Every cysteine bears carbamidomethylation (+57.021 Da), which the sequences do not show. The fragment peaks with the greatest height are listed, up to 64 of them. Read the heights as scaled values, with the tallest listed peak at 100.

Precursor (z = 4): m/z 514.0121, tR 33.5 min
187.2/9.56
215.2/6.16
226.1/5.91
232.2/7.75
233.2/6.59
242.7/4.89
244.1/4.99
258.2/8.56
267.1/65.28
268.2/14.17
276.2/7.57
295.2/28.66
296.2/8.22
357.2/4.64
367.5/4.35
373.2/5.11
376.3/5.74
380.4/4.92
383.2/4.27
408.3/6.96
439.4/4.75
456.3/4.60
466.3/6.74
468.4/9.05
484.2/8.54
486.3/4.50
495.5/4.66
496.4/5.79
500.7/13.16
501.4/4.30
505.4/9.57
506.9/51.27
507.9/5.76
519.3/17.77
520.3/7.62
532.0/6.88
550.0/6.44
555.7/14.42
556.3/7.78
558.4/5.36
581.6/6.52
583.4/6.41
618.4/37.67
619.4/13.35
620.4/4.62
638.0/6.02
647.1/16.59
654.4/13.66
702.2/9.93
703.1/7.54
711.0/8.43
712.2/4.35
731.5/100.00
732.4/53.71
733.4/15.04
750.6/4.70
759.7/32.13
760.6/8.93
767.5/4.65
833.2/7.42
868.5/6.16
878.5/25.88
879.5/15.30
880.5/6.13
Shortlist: {"SSTLFPQMVGHTIAVHDGR": "very strong, 99%"}
Mods: none
Elemental formula: C89H141N27O27S
Calculated mass: 2052.0211 Da
Precursor mass error: -0.9 ppm
Intensity explained: 25%
Backbone bonds with an ion: 12 of 18
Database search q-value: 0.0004
Order not shown by the fragments: S1-T3, M8-V9, G10-H11, H16-D17, G18-R19
Annotation: 506.9 y14+++, 759.7 y14++, 647.1 y12++, 555.7 y15+++, 654.4 y6, 258.2 b3-H2O, 484.2 y4, 711.0 y13++, 232.2 y2, 276.2 b3, 833.2 y15++, 532.0 y10++, 466.3 y4-H2O, 583.4 y5, 868.5 y8, 767.5 y7

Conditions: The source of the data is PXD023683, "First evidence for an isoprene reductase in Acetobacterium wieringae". Enzymatic digestion was performed using trypsin. The fragmentation method was HCD, and the measurements were made on Orbitrap Fusion Lumos. The fragment scans are low resolution (about ±0.5 m/z).